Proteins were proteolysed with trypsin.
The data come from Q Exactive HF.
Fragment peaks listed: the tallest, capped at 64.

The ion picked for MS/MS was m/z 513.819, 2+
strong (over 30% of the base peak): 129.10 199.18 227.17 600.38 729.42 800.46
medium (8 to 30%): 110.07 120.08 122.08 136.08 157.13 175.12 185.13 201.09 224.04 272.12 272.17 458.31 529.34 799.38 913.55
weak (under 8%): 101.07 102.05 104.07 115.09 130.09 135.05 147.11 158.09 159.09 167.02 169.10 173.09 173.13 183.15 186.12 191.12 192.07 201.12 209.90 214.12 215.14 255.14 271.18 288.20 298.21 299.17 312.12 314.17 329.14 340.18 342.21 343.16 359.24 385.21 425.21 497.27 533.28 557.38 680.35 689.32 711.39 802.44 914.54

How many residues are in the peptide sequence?
Number of residues: 10.

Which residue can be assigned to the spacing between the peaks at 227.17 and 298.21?
Gap 71.04: alanine (A), residue mass 71.04.

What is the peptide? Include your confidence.
LLAEAAVALR
P(correct): 99%

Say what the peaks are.
y1	175.12
y2	288.20
y3	359.24
y4	458.31
y5	529.34
y6	600.38
y7	729.42
y8	800.46
y9	913.55
b2	227.17
b3	298.21
y1-NH3	158.09
y2-NH3	271.18
y3-NH3	342.21
a2	199.18
internal-LA-CO	157.13
internal-AE-CO	173.09
internal-LA	185.13
internal-AE	201.09
internal-AEA	272.12
internal-LAE	314.17
internal-AEAA	343.16
internal-LAEA	385.21
immonium E	102.05

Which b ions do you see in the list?
b2 and b3.